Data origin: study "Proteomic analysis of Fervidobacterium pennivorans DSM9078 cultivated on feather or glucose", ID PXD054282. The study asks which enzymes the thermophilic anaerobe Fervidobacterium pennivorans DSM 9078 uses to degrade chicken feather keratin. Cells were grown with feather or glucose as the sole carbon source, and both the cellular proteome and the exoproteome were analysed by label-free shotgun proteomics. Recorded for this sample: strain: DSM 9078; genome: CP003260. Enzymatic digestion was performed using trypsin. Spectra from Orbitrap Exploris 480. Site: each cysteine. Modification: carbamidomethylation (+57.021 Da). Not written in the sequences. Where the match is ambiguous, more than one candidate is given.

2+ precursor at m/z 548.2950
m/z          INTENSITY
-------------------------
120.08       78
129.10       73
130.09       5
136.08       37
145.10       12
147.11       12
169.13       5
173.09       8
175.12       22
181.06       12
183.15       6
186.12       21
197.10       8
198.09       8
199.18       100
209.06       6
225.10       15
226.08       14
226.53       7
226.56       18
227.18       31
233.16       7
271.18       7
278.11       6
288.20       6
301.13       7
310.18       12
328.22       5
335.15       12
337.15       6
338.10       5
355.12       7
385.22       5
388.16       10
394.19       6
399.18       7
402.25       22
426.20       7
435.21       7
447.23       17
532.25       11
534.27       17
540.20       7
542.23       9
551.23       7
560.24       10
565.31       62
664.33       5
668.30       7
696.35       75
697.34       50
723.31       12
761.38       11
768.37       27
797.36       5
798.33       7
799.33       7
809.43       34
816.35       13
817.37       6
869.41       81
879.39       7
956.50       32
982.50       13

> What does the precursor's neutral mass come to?
Subtract 1.00728 from the m/z and multiply the result by 2: 1094.575 Da.

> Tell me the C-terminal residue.
It is lysine (K).

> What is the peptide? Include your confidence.
LLTAYSHYK (prob. 99%)

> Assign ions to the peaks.
199.18 = a2; 869.41 = y7; 129.10 = y1-H2O; 136.08 = immonium Y; 227.18 = b2; 768.37 = y6; 534.27 = y4; 447.23 = y3; 982.50 = y8; 147.11 = y1; 310.18 = y2; 388.16 = internal-YSH; 426.20 = y7-H2O 2+; 435.21 = y7 2+; 130.09 = y1-NH3; 328.22 = b3